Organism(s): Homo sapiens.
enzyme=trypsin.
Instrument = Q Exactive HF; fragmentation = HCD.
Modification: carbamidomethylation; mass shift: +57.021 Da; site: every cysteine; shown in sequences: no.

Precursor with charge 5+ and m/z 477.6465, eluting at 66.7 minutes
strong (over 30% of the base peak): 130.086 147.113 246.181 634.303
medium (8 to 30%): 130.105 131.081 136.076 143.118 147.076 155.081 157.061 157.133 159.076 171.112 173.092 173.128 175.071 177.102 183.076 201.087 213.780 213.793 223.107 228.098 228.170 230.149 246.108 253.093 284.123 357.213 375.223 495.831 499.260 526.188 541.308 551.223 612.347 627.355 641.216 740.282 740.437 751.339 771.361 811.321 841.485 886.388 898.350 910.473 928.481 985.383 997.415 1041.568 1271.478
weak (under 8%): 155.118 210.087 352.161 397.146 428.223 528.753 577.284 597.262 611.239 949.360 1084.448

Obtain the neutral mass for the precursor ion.
2383.196 Da; that is (m/z − 1.00728) times 5.

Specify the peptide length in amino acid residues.
Length: 23 residues.

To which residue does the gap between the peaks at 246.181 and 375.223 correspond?
gap=129.042; residue=glutamate (E); residue mass=129.043

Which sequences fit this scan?
EATKAAREALLSSAVDHGSDEVK [99%]

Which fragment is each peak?
147.113 = y1, 246.181 = y2, 375.223 = y3, 577.284 = y5, 634.303 = y6, 771.361 = y7, 886.388 = y8, 528.753 = y10^2+, 201.087 = b2, 928.481 = b9, 1041.568 = b10, 130.086 = y1-NH3, 228.170 = y2-H2O, 357.213 = y3-H2O, 183.076 = b2-H2O, 284.123 = b3-H2O, 910.473 = b9-H2O, 173.092 = a2, 131.081 = internal-SA-CO, 143.118 = internal-AV-CO, 147.076 = internal-SS-CO, 157.061 = internal-SS-H2O, 159.076 = internal-SA, 171.112 = internal-AV, 175.071 = internal-SS, 228.098 = internal-SSA-H2O, 230.149 = internal-TK, 246.108 = internal-SSA, 253.093 = internal-DH, 352.161 = internal-VDH, 397.146 = internal-DHGS, 428.223 = internal-AARE

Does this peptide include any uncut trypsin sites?
Uncut after K4 and R7; total 2.

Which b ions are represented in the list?
b2, b9 and b10.

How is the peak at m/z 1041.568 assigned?
Assignment for m/z 1041.568: b10, i.e. the first 10 residues (EATKAAREAL), charge 1+.

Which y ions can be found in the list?
y1, y2, y3, y5, y6, y7, y8 and y10.